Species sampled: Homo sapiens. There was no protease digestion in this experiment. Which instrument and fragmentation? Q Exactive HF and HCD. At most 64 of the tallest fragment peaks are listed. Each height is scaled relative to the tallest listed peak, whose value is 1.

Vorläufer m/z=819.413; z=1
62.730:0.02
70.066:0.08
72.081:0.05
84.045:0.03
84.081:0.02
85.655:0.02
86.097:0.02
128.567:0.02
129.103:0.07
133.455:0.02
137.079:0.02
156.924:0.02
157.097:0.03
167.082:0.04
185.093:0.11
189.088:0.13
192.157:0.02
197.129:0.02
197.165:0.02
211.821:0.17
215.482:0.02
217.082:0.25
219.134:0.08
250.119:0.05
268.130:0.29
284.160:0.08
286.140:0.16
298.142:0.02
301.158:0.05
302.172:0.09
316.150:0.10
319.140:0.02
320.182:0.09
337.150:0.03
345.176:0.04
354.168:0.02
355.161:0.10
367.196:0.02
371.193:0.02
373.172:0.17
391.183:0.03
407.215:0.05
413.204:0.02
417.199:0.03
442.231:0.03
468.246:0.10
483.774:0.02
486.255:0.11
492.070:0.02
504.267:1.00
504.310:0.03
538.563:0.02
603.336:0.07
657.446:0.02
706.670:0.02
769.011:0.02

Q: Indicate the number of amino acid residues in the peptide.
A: Peptide length = 8 residues.

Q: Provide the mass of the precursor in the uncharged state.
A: Taking the proton mass 1.00728 off the m/z and then multiplying by 1 gives 818.406 Da.

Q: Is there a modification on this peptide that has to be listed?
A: None.

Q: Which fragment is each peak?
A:
ion	m/z
y2	219.134
y3	320.182
y4	407.215
y5	504.267
y6	603.336
b2	217.082
b3	316.150
b4	413.204
y3-H2O	302.172
y5-H2O	486.255
a2	189.088
int PS-CO	157.097
int PS-H2O	167.082
int PS	185.093
int VP	197.129
int PST-H2O	268.130
int VPS	284.160
int PST	286.140
int PSTS	373.172
immonium P	70.066
immonium V	72.081
immonium E-H2O	84.045
immonium L/I	86.097

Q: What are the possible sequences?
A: SEVPSTSL
Estimated probability: 0.95

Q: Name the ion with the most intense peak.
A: The peak at m/z 504.267 comes from y5, that is, the last 5 residues (PSTSL), charge 1+.

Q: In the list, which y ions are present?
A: y2, y3, y4, y5 and y6.

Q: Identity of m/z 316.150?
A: Peak at m/z 316.150, assigned b3: the first 3 residues (SEV), charge 1+.